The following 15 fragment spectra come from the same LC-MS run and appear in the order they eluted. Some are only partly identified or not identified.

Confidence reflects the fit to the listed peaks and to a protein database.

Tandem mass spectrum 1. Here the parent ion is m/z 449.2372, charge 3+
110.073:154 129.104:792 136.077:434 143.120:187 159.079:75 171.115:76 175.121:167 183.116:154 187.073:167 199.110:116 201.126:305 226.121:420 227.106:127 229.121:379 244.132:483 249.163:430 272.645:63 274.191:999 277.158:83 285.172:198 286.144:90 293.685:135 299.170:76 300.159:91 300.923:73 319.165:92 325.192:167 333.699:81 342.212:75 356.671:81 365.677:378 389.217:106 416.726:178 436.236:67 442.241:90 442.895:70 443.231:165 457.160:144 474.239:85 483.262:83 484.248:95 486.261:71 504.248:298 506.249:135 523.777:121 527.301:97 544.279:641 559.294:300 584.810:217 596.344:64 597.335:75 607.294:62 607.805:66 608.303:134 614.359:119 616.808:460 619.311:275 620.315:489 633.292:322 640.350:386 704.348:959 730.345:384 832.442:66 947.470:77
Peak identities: {"175.121": "y1", "201.126": "a2", "229.121": "b2", "286.144": "internal DAV", "300.159": "b3", "416.726": "y7++", "442.241": "y8-CH4SO++", "443.231": "p-H2O+++", "474.239": "y8++", "506.249": "y4", "523.777": "y9++", "559.294": "y10++", "584.810": "y11-CH4SO++", "607.294": "y5", "607.805": "y11-H2O++", "616.808": "y11++", "640.350": "y6-CH4SO", "704.348": "y6", "832.442": "y7", "947.470": "y8"}
Putative peptide: IDAVDKPTPM[Oxidation]SR [very strong]

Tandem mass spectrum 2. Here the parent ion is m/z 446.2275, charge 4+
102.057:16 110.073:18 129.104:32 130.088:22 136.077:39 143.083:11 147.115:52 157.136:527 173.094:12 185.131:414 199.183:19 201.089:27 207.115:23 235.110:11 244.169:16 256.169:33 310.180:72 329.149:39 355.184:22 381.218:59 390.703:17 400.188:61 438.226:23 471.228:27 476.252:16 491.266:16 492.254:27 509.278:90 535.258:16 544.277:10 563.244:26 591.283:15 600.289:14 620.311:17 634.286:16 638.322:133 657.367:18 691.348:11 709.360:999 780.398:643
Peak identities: {"110.073": "imm. H", "129.104": "y1-H2O", "130.088": "y1-NH3", "147.115": "y1", "199.183": "a2", "509.278": "y4-NH3", "591.283": "y10-H2O++", "600.289": "y10++"}
Putative peptide: LLNNGAEEDKGDEIHK [weak]

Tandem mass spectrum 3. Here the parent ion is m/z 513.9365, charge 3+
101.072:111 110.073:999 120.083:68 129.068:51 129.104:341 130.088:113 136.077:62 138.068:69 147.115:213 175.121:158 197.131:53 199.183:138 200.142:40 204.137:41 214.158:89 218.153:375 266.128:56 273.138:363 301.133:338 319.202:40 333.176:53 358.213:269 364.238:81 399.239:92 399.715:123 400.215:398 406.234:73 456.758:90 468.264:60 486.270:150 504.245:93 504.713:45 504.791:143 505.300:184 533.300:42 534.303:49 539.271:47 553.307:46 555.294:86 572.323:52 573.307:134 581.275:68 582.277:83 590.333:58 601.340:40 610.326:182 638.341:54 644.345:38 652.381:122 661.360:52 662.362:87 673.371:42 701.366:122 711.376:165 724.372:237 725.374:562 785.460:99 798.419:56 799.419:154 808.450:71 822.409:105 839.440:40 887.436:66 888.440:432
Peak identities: {"101.072": "imm. Q", "120.083": "imm. F", "129.104": "y1-H2O", "130.088": "y1-NH3", "147.115": "y1", "200.142": "y2-H2O", "218.153": "y2", "319.202": "y3", "399.239": "b3", "406.234": "y4", "468.264": "b4-H2O", "486.270": "b4", "553.307": "y5", "555.294": "b5-H2O", "573.307": "b5", "610.326": "y6", "673.371": "a6", "701.366": "b6", "711.376": "y7", "822.409": "y8-NH3", "839.440": "y8"}
Putative peptide: RELSSQQTGFSTAK [very strong]
Further peaks fit a co-eluting peptide: LLHQISDAK (2+), giving b3 364.238, y5 533.300, y6 661.360, y7 798.419

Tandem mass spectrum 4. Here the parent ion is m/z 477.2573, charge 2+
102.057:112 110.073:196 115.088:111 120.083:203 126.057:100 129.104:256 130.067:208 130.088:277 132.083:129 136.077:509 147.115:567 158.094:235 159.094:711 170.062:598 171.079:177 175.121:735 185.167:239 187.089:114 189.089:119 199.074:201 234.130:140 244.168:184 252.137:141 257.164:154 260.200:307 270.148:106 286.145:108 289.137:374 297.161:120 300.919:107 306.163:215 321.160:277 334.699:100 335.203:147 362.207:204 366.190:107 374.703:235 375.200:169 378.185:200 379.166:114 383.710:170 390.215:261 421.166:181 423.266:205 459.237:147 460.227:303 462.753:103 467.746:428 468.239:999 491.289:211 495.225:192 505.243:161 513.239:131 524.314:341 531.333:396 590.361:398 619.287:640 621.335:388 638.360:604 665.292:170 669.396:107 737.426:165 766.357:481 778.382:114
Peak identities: {"102.057": "a1", "129.104": "y1-H2O", "130.088": "y1-NH3", "136.077": "imm. Y", "147.115": "y1", "189.089": "a2", "199.074": "b2-H2O", "260.200": "y2", "379.166": "internal NTY", "423.266": "y3", "513.239": "b5-H2O", "524.314": "y4", "621.335": "y5-NH3", "638.360": "y5", "737.426": "y6"}
Putative peptide: ESVNTYIK [very strong]
Further peaks fit a co-eluting peptide: WFNDSQR (2+), giving y1 175.121, y3 390.215, y4 505.243, y5 619.287, y6 766.357

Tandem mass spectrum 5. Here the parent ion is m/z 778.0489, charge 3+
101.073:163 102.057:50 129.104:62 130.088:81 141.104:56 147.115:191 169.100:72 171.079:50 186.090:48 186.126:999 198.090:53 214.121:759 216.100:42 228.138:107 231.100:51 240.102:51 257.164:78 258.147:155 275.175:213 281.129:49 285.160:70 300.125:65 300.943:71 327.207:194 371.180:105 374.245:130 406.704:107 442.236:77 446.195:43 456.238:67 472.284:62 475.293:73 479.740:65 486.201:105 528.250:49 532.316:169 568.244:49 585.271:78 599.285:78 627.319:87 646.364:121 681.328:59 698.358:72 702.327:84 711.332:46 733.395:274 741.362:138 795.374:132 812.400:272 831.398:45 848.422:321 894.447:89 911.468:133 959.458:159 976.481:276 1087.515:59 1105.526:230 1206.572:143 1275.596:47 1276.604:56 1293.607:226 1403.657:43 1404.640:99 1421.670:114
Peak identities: {"101.073": "imm. Q", "102.057": "imm. E", "129.104": "y1-H2O", "130.088": "y1-NH3", "147.115": "y1", "186.090": "internal GQ", "186.126": "a2", "198.090": "internal QS-H2O", "214.121": "b2", "216.100": "internal QS", "228.138": "internal VQ", "231.100": "internal TE", "257.164": "y2-H2O", "258.147": "y2-NH3", "275.175": "y2", "285.160": "internal NAV", "327.207": "b3", "374.245": "y3", "442.236": "b4", "446.195": "internal QSTE", "475.293": "y4", "479.740": "y9-H2O++", "532.316": "y5", "627.319": "b6", "646.364": "y6", "702.327": "y13-H2O++", "711.332": "y13++", "733.395": "y7", "741.362": "b7", "795.374": "b8-NH3", "812.400": "b8", "831.398": "y8-NH3", "848.422": "y8", "894.447": "b9-NH3", "911.468": "b9", "959.458": "y9-NH3", "976.481": "y9", "1087.515": "y10-H2O", "1105.526": "y10", "1206.572": "y11", "1275.596": "y12-H2O", "1276.604": "y12-H2O iso1", "1293.607": "y12", "1403.657": "y13-H2O", "1404.640": "y13-NH3", "1421.670": "y13"}
Putative peptide: NVLDGQNAVQSTEQDSNGTVQK [very strong]

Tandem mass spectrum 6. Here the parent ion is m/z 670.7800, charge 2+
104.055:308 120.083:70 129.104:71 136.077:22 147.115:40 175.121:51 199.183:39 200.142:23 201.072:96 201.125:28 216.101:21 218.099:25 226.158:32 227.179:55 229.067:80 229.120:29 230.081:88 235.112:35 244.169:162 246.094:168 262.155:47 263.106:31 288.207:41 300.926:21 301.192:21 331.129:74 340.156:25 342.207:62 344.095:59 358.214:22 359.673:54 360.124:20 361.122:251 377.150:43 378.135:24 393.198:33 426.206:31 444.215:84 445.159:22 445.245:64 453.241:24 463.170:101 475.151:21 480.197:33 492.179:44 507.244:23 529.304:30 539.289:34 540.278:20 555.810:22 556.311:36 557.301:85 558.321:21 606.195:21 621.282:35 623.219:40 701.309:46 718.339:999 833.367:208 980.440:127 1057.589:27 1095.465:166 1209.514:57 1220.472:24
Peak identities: {"104.055": "imm. M", "120.083": "imm. F", "175.121": "y1", "218.099": "a2", "229.067": "b2-NH3", "230.081": "internal ND", "235.112": "internal DF-CO", "246.094": "b2", "262.155": "y2", "263.106": "internal DF", "344.095": "b3-NH3", "359.673": "y6++", "361.122": "b3", "377.150": "internal NDF", "378.135": "internal DFD", "393.198": "y3", "492.179": "internal NDFD", "507.244": "y4", "606.195": "b5-NH3", "621.282": "y5", "623.219": "b5", "701.309": "y6-NH3", "718.339": "y6", "833.367": "y7", "980.440": "y8", "1095.465": "y9", "1209.514": "y10"}
Putative peptide: MNDFDPNNMSR [very strong]

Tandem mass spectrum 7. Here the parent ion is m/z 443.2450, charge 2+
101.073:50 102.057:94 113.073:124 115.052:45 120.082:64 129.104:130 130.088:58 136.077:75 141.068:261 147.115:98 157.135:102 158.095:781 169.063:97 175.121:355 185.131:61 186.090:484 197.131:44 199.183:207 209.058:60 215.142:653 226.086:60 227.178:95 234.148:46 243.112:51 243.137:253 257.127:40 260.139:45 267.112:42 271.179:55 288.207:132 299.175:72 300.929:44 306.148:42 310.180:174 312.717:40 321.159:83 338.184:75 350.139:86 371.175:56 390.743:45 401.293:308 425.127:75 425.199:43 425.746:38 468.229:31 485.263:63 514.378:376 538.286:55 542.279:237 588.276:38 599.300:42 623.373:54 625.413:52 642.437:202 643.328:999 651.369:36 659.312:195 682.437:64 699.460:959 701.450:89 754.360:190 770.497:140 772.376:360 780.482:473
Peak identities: {"129.104": "y1-H2O", "130.088": "y1-NH3", "136.077": "imm. Y", "147.115": "y1", "199.183": "a2", "227.178": "b2", "310.180": "y2", "588.276": "y4", "659.312": "y5"}
Putative peptide: ILAYDYK [strong]
Further peaks fit a co-eluting peptide: NAGQIILR (2+), giving y1 175.121, b2 186.090, b3 243.112, y2 288.207, b4 371.175, y3 401.293, y4 514.378, y5 642.437, y6 699.460, y7 770.497

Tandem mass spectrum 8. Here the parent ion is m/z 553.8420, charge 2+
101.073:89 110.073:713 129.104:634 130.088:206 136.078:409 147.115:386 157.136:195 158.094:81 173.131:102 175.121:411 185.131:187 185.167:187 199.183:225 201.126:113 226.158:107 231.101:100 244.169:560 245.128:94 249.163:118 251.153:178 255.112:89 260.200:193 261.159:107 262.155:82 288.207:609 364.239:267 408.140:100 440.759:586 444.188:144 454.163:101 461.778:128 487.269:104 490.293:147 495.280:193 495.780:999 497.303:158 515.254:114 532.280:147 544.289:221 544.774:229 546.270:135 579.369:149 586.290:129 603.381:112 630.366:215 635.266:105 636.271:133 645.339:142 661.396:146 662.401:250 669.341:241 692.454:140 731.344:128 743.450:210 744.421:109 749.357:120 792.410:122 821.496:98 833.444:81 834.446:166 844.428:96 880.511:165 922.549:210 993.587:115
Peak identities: {"101.073": "imm. Q", "110.073": "imm. H", "129.104": "y1-H2O", "130.088": "y1-NH3", "147.115": "y1", "199.183": "a2", "261.159": "y2", "364.239": "b3", "440.759": "y8++", "497.303": "y9++", "630.366": "y6", "662.401": "b6", "743.450": "y7", "880.511": "y8"}
Putative peptide: IIHLGQIANK [strong]

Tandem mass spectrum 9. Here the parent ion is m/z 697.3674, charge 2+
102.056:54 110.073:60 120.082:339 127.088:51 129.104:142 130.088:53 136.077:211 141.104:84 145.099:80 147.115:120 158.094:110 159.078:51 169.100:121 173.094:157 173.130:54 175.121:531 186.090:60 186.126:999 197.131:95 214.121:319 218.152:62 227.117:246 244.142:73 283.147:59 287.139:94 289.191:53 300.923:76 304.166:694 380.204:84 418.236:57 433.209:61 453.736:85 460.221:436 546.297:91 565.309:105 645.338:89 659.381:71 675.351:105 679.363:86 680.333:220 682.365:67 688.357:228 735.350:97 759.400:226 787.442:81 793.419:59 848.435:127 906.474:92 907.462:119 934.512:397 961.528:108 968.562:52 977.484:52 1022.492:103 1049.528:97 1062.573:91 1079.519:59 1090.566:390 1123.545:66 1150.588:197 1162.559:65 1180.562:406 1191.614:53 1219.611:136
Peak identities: {"102.056": "imm. E", "120.082": "imm. F", "158.094": "y1-NH3", "175.121": "y1", "227.117": "b2-NH3", "244.142": "b2", "287.139": "y2-NH3", "304.166": "y2", "433.209": "y3", "460.221": "b4", "546.297": "y4", "645.338": "y10-NH3++", "659.381": "y5", "688.357": "p-H2O++", "735.350": "b6", "787.442": "y6", "848.435": "b7", "934.512": "y7", "961.528": "b8", "1062.573": "a9", "1090.566": "b9", "1150.588": "y9", "1191.614": "a10", "1219.611": "b10"}
Putative peptide: SRTDFQILEER [very strong]
Further peaks fit a co-eluting peptide: NVGTDNIDFEAAK (2+), giving y1 147.115, b2 214.121, y2 218.152, y3 289.191, y4 418.236, y5 565.309, y6 680.333, y7 793.419, y8 907.462, y9 1022.492, y10 1123.545, y11 1180.562

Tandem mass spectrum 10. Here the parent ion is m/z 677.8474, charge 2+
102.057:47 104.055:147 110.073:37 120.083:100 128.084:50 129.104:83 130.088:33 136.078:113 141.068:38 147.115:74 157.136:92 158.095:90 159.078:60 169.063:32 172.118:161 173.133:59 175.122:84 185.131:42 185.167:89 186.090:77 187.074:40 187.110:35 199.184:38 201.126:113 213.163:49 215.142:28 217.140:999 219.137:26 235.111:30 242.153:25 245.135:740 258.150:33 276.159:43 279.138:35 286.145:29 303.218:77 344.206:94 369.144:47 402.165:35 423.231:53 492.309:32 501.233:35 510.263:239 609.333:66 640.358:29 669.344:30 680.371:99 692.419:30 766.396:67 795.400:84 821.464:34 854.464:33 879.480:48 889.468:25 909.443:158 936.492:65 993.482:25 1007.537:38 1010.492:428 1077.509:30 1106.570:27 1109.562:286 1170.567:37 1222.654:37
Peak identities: {"102.057": "imm. E", "104.055": "imm. M", "120.083": "imm. F", "129.104": "y1-H2O", "130.088": "y1-NH3", "147.115": "y1", "159.078": "internal DA-CO", "173.133": "internal VT-CO", "185.167": "internal LV-CO", "187.074": "internal DA", "187.110": "internal VS", "201.126": "internal VT", "213.163": "internal LV", "217.140": "a2", "235.111": "internal SF", "245.135": "b2", "258.150": "y2-H2O", "276.159": "y2", "286.145": "internal DAV", "344.206": "b3", "402.165": "internal TNDA", "423.231": "y3", "510.263": "y4", "609.333": "y5", "680.371": "y6", "795.400": "y7", "909.443": "y8", "1010.492": "y9", "1109.562": "y10", "1222.654": "y11"}
Putative peptide: MLVTNDAVSFEK isolated at M+1 [strong]

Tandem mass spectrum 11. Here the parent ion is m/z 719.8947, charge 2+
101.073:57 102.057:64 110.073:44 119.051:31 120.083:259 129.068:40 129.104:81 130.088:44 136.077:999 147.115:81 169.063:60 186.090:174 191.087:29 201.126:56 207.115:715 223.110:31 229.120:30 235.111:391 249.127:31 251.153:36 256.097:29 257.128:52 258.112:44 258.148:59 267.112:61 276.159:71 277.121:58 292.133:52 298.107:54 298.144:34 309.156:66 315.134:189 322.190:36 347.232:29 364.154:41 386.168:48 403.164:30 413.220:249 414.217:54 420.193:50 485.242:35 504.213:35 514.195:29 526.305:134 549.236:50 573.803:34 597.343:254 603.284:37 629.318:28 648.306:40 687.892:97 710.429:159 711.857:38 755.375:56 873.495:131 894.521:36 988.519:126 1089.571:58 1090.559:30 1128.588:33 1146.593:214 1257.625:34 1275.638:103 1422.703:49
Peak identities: {"120.083": "imm. F", "129.104": "y1-H2O", "130.088": "y1-NH3", "147.115": "y1", "191.087": "a2", "347.232": "y3", "1275.638": "b12-NH3"}
Putative peptide: M[Oxidation]AFDKDAIIASLK [weak]

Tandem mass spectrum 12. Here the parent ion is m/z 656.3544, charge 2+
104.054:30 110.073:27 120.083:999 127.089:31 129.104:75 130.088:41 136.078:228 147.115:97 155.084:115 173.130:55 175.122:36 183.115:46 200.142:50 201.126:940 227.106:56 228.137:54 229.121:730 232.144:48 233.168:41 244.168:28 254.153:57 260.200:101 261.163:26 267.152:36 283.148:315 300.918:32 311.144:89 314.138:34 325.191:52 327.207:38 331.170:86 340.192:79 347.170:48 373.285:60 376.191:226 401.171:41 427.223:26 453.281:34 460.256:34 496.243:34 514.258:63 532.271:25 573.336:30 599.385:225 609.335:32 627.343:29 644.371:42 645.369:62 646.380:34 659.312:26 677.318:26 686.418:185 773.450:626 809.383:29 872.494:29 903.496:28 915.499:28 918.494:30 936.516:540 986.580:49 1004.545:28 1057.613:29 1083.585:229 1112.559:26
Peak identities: {"120.083": "imm. F", "129.104": "y1-H2O", "130.088": "y1-NH3", "136.078": "imm. Y", "147.115": "y1", "201.126": "a2", "227.106": "internal PE", "229.121": "b2", "233.168": "internal LF-CO", "260.200": "y2", "261.163": "internal LF", "283.148": "internal FY-CO", "311.144": "internal FY", "314.138": "internal SPE", "340.192": "internal PEI", "373.285": "y3", "376.191": "b3", "401.171": "internal SSPE", "427.223": "internal SPEI", "599.385": "y5", "686.418": "y6", "773.450": "y7", "936.516": "y8", "1083.585": "y9"}
Putative peptide: DLFYSSPEILK [very strong]

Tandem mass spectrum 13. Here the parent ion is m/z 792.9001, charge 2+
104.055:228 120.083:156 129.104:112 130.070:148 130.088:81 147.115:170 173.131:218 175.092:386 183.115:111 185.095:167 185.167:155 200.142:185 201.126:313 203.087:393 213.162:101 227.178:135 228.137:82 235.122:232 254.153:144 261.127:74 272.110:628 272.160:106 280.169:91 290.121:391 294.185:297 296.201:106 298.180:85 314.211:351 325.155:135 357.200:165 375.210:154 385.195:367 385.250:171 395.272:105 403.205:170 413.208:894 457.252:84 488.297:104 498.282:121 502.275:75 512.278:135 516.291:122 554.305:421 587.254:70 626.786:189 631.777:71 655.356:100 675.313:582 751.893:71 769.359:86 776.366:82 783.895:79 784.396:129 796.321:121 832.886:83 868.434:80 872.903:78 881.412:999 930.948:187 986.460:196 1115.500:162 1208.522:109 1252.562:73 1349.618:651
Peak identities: {"104.055": "imm. M", "120.083": "imm. F", "130.088": "y1-NH3", "147.115": "y1", "200.142": "a2", "228.137": "b2", "325.155": "b3-NH3", "587.254": "b5-NH3", "769.359": "y6", "783.895": "p-H2O++", "784.396": "p-H2O++ iso1", "868.434": "y7"}
Putative peptide: QVNFDLVQFAM[Oxidation]EK [strong]

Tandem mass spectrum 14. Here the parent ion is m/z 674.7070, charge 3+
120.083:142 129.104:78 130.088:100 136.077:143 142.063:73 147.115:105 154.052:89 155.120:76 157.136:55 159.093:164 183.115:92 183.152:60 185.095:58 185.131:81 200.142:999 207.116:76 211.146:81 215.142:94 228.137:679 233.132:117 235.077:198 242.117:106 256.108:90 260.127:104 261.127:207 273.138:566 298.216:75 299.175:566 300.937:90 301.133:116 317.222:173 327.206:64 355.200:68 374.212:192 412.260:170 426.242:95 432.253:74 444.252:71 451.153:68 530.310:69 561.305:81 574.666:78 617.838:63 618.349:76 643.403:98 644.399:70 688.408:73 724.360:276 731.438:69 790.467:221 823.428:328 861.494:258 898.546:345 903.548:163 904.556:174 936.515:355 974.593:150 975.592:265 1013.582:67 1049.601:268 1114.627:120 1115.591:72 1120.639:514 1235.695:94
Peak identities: {"129.104": "y1-H2O", "130.088": "y1-NH3", "136.077": "imm. Y", "147.115": "y1", "159.093": "imm. W", "273.138": "a2", "301.133": "b2", "317.222": "y3", "574.666": "y15+++", "618.349": "y11++", "731.438": "y13++", "861.494": "y15++", "1235.695": "y11"}
Putative peptide: NWPYLINPNHLTIEGLK [strong]

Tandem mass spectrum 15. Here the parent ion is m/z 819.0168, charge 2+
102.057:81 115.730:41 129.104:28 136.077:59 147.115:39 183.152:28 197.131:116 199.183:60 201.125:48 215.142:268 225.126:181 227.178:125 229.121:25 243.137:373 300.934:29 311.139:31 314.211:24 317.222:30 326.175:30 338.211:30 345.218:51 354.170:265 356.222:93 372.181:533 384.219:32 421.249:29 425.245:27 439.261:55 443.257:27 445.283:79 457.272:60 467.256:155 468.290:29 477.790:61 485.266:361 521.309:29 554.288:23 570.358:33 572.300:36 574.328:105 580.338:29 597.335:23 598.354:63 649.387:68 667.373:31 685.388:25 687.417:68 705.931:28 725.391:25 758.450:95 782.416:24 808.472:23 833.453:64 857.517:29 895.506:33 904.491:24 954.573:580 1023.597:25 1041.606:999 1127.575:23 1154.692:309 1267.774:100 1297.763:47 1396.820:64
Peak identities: {"129.104": "y1-H2O", "147.115": "y1", "199.183": "a2", "227.178": "b2", "345.218": "y3", "649.387": "y11++", "705.931": "y12++", "1297.763": "y11"}
Putative peptide: LIIPIKDVLTWPTK [strong]

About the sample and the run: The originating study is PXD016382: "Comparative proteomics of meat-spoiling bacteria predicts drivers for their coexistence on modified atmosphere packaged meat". Experimental condition: material: bacterial cells; medium: meat simulation medium; time: exponential growth phase. Peptides were produced with trypsin as the protease. The instrument in this experiment was Q Exactive HF-X; ions were fragmented by HCD.